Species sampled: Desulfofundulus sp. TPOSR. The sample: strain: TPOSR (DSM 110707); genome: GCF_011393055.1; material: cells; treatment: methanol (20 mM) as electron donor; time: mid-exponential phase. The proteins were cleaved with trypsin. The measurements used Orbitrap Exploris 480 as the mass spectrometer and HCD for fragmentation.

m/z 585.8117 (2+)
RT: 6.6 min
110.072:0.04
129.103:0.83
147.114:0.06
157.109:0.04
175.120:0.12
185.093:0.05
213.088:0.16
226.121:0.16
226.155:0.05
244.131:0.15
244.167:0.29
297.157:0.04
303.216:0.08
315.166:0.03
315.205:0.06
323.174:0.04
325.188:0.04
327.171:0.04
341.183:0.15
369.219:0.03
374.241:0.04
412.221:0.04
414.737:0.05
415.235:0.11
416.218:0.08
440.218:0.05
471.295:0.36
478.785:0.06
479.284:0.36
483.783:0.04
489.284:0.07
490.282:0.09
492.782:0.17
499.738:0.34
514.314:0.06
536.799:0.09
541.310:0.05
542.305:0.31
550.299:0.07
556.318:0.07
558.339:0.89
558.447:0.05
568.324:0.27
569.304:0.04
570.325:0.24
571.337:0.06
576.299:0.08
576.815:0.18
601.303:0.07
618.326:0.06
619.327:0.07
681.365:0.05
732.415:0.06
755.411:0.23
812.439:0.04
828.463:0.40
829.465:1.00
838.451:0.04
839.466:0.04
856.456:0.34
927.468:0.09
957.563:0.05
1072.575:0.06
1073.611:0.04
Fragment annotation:
ion	m/z
y1 +K	147.114
y2 +P	244.167
y3 +A	315.205
y6 +PSA	570.325
y8 +GQ	755.411
y9 +T	856.456
y10²⁺ +K	492.782
y11²⁺ +D	550.299
b3 +ADK	315.166
b4 +T	416.218
b6 +GQ	601.303
b10	927.468
y1-H2O	129.103
y2-H2O	226.155
y4-NH3	369.219
y7-NH3	681.365
y7-NH3²⁺	341.183
y9-H2O	838.451
y10-H2O²⁺	483.783
b3-H2O	297.157
precursor-H2O²⁺	576.815
int PSAA	327.171
int KTGQ	415.235
Suggested sequence: ADKTGQPSAAPK [99%]
Error: +4.1 ppm; Intensity explained: 35%; Order taken from the database: G5-Q6, P7-A9